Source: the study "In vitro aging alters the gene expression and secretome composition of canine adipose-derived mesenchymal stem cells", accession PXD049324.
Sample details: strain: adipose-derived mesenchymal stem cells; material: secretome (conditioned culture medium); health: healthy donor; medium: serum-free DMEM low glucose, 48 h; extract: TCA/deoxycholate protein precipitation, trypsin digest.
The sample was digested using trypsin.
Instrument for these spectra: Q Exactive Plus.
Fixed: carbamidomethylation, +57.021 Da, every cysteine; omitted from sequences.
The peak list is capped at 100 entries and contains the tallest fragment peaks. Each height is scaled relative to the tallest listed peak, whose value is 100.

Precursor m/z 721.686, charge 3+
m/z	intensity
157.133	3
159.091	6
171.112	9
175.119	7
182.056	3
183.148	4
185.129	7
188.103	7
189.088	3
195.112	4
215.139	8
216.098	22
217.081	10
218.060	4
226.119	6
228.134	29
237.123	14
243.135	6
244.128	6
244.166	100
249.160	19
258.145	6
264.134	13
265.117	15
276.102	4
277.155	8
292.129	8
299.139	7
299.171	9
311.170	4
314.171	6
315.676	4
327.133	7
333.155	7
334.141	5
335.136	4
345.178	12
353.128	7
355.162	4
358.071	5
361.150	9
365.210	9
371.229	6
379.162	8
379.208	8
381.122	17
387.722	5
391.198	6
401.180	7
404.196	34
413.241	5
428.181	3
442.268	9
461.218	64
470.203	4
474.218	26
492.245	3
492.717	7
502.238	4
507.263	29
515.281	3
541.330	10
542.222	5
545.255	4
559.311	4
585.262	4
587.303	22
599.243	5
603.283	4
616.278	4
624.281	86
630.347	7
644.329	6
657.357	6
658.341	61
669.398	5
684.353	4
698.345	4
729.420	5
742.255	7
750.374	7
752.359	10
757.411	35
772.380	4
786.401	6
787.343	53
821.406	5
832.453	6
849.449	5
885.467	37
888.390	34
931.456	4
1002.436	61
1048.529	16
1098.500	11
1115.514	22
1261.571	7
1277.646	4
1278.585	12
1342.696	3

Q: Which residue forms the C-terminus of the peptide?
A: Lysine, symbol K.

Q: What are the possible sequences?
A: TDKELAVQYLNTYYGCPK
Certainty: 0.99

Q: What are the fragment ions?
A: 244.166: y2 | 404.196: y3 | 461.218: y4 | 624.281: y5 | 787.343: y6 | 888.390: y7 | 1002.436: y8 | 1115.514: y9 | 1278.585: y10 | 217.081: b2 | 345.178: b3 | 474.218: b4 | 587.303: b5 | 658.341: b6 | 757.411: b7 | 379.208: b7++ | 885.467: b8 | 1048.529: b9 | 492.717: y8-H2O++ | 1098.500: y9-NH3 | 189.088: a2 | 559.311: a5 | 630.347: a6 | 157.133: internal LA-CO | 171.112: internal AV | 185.129: internal LA | 188.103: internal NT-CO | 215.139: internal EL-CO | 216.098: internal NT | 218.060: internal GC | 228.134: internal VQ | 237.123: internal TY-CO | 243.135: internal EL | 244.128: internal DK | 249.160: internal YL-CO | 258.145: internal KE | 264.134: internal QY-CO | 265.117: internal TY | 277.155: internal YL | 292.129: internal QY | 299.139: internal YY-CO | 299.171: internal AVQ | 314.171: internal ELA | 327.133: internal YY | 361.150: internal NTY-H2O | 371.229: internal KEL | 379.162: internal NTY | 381.122: internal YGC | 391.198: internal VQY | 413.241: internal ELAV | 428.181: internal TYY | 442.268: internal KELA | 492.245: internal YLNT | 542.222: internal NTYY

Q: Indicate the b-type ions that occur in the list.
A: b2, b3, b4, b5, b6, b7, b8 and b9.

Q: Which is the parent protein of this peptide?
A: 72 kDa type IV collagenase (A0A8C0S3U9), residues 330 to 347; number of other genes with the same peptide: 3.